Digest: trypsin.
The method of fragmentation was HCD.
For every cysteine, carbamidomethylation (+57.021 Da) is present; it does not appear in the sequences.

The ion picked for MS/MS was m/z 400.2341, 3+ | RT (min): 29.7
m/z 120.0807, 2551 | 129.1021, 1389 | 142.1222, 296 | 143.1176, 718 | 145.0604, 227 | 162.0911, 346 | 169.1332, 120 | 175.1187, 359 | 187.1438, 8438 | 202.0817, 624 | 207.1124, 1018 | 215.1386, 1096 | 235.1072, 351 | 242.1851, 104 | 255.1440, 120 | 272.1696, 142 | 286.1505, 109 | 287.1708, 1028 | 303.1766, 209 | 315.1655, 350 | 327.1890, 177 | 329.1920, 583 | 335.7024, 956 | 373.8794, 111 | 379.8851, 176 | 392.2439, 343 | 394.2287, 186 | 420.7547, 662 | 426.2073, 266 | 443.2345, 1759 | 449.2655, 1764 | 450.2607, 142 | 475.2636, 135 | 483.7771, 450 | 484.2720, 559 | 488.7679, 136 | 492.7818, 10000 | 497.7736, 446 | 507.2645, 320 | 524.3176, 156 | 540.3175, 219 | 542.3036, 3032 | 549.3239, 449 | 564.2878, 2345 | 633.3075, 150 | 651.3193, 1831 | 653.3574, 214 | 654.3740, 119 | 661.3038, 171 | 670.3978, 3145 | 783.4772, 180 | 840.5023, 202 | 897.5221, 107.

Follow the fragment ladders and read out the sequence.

In neutral form, the 3+ precursor at m/z 400.2341 has a mass of 1197.680 Da.

The y series goes from the C-terminus, and its starting value is water plus a proton (19.018):
y1 175.1187: +156.1009 = R
y2 272.1696: +97.0509 = P
y3 329.1920: +57.0224 = G
y4 443.2345: +114.0425 = N
y5 542.3036: +99.0691 = V
y6 670.3978: +128.0942 = K
y7 783.4772: +113.0794 = L/I
y8 840.5023: +57.0251 = G
y9 897.5221: +57.0198 = G
Gap from the last y ion to MH+: 301.17 = an unread stretch

Together the steps give [gap 301.17]GGLKVNGPR, with each open stretch written as its mass. Any L could be I.

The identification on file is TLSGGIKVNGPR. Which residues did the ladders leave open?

- TLS: calculated 301.164, observed 301.17
Whole peptide: calculated 1197.683 Da, measured 1197.680.

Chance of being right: 0.99
Interpreted peaks:
175.1187	y1 +R
272.1696	y2 +P
329.1920	y3 +G
443.2345	y4 +N
542.3036	y5 +V
670.3978	y6 +K
335.7024	y6^2+
783.4772	y7 +I
392.2439	y7^2+
840.5023	y8 +G
420.7547	y8^2+
897.5221	y9 +G
449.2655	y9^2+
492.7818	y10^2+ +S
549.3239	y11^2+ +L
215.1386	b2 +TL
255.1440	y2-NH3
426.2073	y4-NH3
327.1890	y6-NH3^2+
483.7771	y10-H2O^2+
484.2720	y10-NH3^2+
540.3175	y11-H2O^2+
187.1438	a2
394.2287	precursor-H2O^3+
145.0604	SG internal
202.0817	SGG internal
242.1851	IK internal
315.1655	LSGG internal